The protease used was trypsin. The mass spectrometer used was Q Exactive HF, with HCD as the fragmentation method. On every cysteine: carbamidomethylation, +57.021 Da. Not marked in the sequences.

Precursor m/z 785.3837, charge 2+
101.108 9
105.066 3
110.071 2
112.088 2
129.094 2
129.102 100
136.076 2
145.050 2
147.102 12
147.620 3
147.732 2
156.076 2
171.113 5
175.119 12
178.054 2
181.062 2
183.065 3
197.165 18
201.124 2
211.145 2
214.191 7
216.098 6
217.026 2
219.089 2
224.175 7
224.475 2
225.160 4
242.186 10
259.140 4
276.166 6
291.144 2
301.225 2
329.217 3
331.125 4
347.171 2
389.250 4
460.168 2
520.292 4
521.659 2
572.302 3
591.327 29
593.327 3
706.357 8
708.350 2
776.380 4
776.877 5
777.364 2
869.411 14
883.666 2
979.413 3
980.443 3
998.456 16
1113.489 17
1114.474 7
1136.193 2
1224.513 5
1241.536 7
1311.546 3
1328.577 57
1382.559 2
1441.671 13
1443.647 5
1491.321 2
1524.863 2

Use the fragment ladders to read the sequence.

Precursor m/z 785.3837 at 2+ works out to 1568.753 Da neutral mass.

With water plus a proton (19.018) as the starting point, the y ladder from the C-terminus reads:
y1 175.119: +156.101 = R
y2 276.166: +101.047 = T
y3 389.250: +113.084 = L/I
y4 520.292: +131.042 = M
y5 591.327: +71.035 = A
y6 706.357: +115.030 = D
y7 869.411: +163.054 = Y
y8 998.456: +129.045 = E
y9 1113.489: +115.033 = D
y10 1241.536: +128.047 = Q
y11 1328.577: +87.041 = S
y12 1441.671: +113.094 = L/I
The last y ion falls 128.09 short of MH+, which corresponds to K

b fragments, read from the N-terminus, starting with one proton (1.007):
b2 242.186: +241.179 = perhaps K + L/I (order unknown)
b3 329.217: +87.031 = S
b5 572.302: +243.085 = perhaps D + Q, or E + N, or G + W (order unknown)

The spectrum matches KISQDEYDAMITR, whose calculated mass is 1568.750 Da. The mass differences alone cannot distinguish L from I.

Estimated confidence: confident
Interpreted peaks: y11 = 1328.577 | y5 = 591.327 | y9 = 1113.489 | y8 = 998.456 | y7 = 869.411 | y12 = 1441.671 | y1 = 175.119 | b2 = 242.186 | a1 = 101.108 | y6 = 706.357 | y10 = 1241.536 | a2 = 214.191 | b2-H2O = 224.175 | internal SQ = 216.098 | y2 = 276.166 | prec-NH3++ = 776.877 | y10-NH3 = 1224.513 | b2-NH3 = 225.160 | y2-NH3 = 259.140 | internal SQD = 331.125 | y4 = 520.292 | y3 = 389.250 | prec-H2O++ = 776.380 | y8-H2O = 980.443 | b5 = 572.302 | b3 = 329.217 | y11-NH3 = 1311.546 | internal SQDE = 460.168 | a3 = 301.225 | imm R-NH3 = 112.088 | imm Y = 136.076 | internal IS = 201.124